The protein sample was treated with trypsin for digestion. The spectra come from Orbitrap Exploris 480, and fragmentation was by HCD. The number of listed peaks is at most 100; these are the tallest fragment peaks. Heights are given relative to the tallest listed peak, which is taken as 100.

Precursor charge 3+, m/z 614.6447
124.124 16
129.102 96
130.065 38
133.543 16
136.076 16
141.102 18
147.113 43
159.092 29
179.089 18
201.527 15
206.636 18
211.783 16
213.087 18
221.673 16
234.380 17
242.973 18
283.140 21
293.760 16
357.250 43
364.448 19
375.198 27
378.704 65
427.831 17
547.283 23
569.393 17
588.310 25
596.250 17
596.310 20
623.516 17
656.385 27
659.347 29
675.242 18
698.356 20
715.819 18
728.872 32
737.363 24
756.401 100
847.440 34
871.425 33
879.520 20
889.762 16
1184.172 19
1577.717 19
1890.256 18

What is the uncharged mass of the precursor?
1840.912 Da [(m/z − 1.00728) × 3].

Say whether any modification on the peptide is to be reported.
Yes, this peptide carries oxidation on M6.

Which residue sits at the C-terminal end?
That is lysine (K).

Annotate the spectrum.
m/z 129.102: y1-H2O
m/z 147.113: y1
m/z 159.092: Imm-W
m/z 283.140: int. PAN
m/z 375.198: y4
m/z 378.704: y8(2+)
m/z 588.310: y6
m/z 656.385: b6
m/z 659.347: y7
m/z 675.242: int. PM[Oxidation]WED
m/z 715.819: y13(2+)
m/z 756.401: y8
m/z 871.425: y9

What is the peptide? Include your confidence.
* LGIKPM[Oxidation]WEDPANVNGGK: 0.99

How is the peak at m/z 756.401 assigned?
m/z 756.401 represents y8, namely the last 8 residues (PANVNGGK), charge 1+.

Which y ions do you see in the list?
y1, y4, y6, y7, y8, y9 and y13.

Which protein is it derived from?
eIF-4F 25 kDa subunit (LOC113493432, A0A7E5VG01), residues 115 to 131.